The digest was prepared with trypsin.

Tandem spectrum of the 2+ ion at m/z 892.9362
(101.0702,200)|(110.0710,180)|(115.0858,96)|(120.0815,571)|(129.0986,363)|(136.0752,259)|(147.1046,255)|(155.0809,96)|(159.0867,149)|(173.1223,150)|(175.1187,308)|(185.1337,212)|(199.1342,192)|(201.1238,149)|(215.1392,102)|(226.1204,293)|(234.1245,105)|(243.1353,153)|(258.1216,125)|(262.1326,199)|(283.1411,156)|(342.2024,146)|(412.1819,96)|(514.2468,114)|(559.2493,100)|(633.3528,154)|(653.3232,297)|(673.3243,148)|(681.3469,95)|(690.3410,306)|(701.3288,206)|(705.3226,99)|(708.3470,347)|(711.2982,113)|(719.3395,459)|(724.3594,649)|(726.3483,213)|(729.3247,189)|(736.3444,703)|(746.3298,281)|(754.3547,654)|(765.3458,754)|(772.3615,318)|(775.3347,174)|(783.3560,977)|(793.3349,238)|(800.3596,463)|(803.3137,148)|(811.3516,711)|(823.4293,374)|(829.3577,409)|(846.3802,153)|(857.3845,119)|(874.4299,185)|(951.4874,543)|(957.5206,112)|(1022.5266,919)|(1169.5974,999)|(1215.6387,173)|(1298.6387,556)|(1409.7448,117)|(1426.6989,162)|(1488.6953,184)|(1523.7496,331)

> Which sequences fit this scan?
GFGPQEFAQVASYIDR
Certainty: 0.99

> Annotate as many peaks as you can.
y10 (1169.5974), y9 (1022.5266), y6 (724.3594), imm(F) (120.0815), y11 (1298.6387), y8 (951.4874), y7 (823.4293), y13 (1523.7496), y1 (175.1187), y5 (653.3232), imm(Y) (136.0752), PQEFAQ internal (701.3288), imm(Q) (101.0702), y12 (1426.6989), GPQ internal (283.1411), a3 (234.1245), GPQE internal (412.1819)